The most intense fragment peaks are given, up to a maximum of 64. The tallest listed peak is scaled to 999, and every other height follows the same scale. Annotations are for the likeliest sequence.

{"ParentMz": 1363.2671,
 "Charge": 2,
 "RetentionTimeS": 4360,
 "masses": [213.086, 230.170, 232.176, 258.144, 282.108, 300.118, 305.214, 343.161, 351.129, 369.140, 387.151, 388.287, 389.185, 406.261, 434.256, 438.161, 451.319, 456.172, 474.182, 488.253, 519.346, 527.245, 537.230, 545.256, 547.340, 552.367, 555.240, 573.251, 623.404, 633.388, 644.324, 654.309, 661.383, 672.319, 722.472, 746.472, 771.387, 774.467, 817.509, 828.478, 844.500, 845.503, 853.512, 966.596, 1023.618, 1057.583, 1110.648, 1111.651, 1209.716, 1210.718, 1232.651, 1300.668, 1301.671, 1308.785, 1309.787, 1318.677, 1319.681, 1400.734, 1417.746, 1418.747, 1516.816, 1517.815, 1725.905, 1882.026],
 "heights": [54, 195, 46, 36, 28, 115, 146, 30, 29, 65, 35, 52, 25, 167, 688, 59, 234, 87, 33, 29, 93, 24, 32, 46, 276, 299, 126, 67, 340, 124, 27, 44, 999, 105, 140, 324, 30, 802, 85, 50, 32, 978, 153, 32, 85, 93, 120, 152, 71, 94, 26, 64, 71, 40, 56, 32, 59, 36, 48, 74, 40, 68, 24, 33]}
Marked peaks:
213.086	internal PD
258.144	internal SGL
282.108	internal PDS-H2O
300.118	internal PDS
305.214	intact tag
387.151	internal PDSS
389.185	internal SGLM
406.261	a1
434.256	b1
451.319	y1
474.182	internal PDSSS
519.346	a2
547.340	b2
552.367	y2
573.251	internal PDSSSV
623.404	y3
633.388	a3
661.383	b3
722.472	y4
746.472	a4
774.467	b4
817.509	a5
828.478	b5-NH3
845.503	b5
853.512	y5
966.596	y6
1023.618	y7
1057.583	b7
1110.648	y8
1111.651	y8 M+1
1209.716	y9
1210.718	y9 M+1
1300.668	b10-H2O
1301.671	b10-H2O M+1
1308.785	y10
1309.787	y10 M+1
1318.677	b10
1417.746	b11
1418.747	b11 M+1
1516.816	b12
1517.815	b12 M+1
First choice: [TMTpro]-EINLAPDSSSVVVSGLMVATK[TMTpro] (prob. 0.99)
Mods: a TMTpro tag on the N-terminus and a TMTpro tag on K21
Theoretical neutral mass: 2724.5229 Da
Explained intensity: 86%
Bonds covered: 17 of 20
Taxon: Homo sapiens
Residues whose order the peaks leave open: P6-D7

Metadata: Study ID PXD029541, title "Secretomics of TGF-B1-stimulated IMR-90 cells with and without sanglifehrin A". Source organism: Homo sapiens. Recorded for this sample: strain: IMR-90; material: lung fibroblast culture supernatant (secretome); method: TMT multiplexed, Orbitrap Fusion Lumos; extract: tryptic peptides. Proteolytic enzyme: trypsin.